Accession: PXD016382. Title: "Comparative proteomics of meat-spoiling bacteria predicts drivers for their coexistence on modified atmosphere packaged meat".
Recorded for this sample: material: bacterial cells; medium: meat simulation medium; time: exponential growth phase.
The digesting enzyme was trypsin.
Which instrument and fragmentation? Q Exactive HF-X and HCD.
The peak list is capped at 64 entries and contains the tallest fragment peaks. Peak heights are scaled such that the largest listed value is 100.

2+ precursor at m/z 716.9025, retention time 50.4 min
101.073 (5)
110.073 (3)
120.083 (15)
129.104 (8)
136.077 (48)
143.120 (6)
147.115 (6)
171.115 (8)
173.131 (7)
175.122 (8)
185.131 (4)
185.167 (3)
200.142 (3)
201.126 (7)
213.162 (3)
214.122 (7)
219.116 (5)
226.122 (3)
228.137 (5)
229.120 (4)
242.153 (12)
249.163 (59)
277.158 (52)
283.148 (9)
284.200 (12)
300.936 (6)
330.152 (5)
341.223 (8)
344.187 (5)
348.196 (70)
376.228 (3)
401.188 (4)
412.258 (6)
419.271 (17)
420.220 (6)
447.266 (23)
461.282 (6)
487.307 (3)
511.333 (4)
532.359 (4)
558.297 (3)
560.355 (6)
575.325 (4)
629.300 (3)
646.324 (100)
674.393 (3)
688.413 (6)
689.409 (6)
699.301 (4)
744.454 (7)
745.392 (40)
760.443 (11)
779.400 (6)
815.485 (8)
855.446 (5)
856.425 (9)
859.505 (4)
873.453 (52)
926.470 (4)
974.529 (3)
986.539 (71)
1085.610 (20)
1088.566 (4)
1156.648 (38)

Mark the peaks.
175.12 y1 | 646.32 y6 | 745.39 y7 | 873.45 y8 | 986.54 y9 | 1085.61 y10 | 1156.65 y11 | 277.16 b2 | 348.20 b3 | 447.27 b4 | 560.36 b5 | 688.41 b6 | 629.30 y6-NH3 | 855.45 y8-H2O | 856.43 y8-NH3 | 249.16 a2 | 419.27 a4 | 532.36 a5 | 143.12 internal-AV-CO | 171.12 internal-AV | 185.13 internal-IA | 185.17 internal-VL-CO | 200.14 internal-QV-CO | 213.16 internal-VL | 228.14 internal-QV | 242.15 internal-LQ | 284.20 internal-IAV | 341.22 internal-VLQ | 412.26 internal-AVLQ | 101.07 Imm-Q | 136.08 Imm-Y

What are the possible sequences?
{"YIAVLQVPETSGR": "very strong"}

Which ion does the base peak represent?
The ion observed at m/z 646.324 is y6. It represents the last 6 residues (PETSGR), charge 1+.

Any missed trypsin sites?
Zero missed sites.

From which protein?
Polyphosphate kinase (ppk, A0AB35G0G9, Leuconostoc gelidum), residues 176 to 188; number of other genes with the same peptide: 1.